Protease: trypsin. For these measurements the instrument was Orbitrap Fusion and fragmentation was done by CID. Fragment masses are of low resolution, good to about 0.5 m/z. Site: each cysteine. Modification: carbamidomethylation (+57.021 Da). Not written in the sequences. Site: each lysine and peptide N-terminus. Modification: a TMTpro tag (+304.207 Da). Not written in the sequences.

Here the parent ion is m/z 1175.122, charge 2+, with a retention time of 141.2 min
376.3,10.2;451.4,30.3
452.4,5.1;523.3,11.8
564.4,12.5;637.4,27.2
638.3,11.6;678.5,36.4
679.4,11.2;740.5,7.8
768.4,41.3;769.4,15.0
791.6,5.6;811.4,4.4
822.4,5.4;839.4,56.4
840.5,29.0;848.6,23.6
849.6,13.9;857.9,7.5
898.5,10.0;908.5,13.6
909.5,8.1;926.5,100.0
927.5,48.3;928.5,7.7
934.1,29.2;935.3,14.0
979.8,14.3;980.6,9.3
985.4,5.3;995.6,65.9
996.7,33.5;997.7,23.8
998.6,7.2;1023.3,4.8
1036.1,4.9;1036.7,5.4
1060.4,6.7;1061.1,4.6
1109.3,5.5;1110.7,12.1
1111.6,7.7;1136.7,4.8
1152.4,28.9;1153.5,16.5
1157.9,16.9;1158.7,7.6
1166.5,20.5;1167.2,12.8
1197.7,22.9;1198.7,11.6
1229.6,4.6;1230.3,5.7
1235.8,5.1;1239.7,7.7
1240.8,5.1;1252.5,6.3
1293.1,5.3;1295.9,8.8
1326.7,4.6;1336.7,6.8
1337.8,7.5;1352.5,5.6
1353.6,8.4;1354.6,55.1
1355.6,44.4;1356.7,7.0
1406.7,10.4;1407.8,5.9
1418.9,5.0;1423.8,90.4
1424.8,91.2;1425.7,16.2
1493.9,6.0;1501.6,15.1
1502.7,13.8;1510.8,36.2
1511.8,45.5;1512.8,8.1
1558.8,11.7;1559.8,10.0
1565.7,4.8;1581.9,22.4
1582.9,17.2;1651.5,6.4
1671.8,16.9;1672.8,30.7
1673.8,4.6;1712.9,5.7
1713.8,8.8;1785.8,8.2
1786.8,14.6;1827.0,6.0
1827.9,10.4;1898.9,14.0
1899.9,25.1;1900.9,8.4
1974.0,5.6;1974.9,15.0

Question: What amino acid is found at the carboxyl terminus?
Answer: Lysine, written K.

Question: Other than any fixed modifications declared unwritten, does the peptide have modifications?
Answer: Negative.

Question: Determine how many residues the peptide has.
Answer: It contains 16 residues.

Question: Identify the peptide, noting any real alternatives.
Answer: {"AFNMASPESDFGINLK": "very strong"}

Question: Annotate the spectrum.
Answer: 376.3 -> b1, 451.4 -> y1, 452.4 -> y1 13C, 523.3 -> b2, 564.4 -> y2, 637.4 -> b3, 638.3 -> b3 13C, 678.5 -> y3, 679.4 -> y3 13C, 740.5 -> a4, 768.4 -> b4, 769.4 -> b4 13C, 791.6 -> y4, 811.4 -> a5, 822.4 -> b5-NH3, 839.4 -> b5, 840.5 -> b5 13C, 848.6 -> y5, 849.6 -> y5 13C, 898.5 -> a6, 908.5 -> b6-H2O, 926.5 -> b6, 927.5 -> b6 13C, 995.6 -> y6, 996.7 -> y6 13C, 1110.7 -> y7, 1111.6 -> y7 13C, 1197.7 -> y8, 1198.7 -> y8 13C, 1239.7 -> b9, 1240.8 -> b9 13C, 1326.7 -> y9, 1336.7 -> b10-H2O, 1354.6 -> b10, 1355.6 -> b10 13C, 1406.7 -> y10-NH3, 1407.8 -> y10-NH3 13C, 1423.8 -> y10, 1424.8 -> y10 13C, 1493.9 -> y11-NH3, 1501.6 -> b11, 1502.7 -> b11 13C, 1510.8 -> y11, 1558.8 -> b12, 1559.8 -> b12 13C, 1581.9 -> y12, 1582.9 -> y12 13C, 1671.8 -> b13, 1712.9 -> y13, 1785.8 -> b14, 1827.0 -> y14, 1898.9 -> b15, 1974.0 -> y15

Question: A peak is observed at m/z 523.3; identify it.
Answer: The m/z 523.3 peak is b2, meaning the first 2 residues (AF), charge 1+.

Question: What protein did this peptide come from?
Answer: Neuroblast differentiation-associated protein AHNAK (AHNAK, Q09666), residues 5547 to 5562.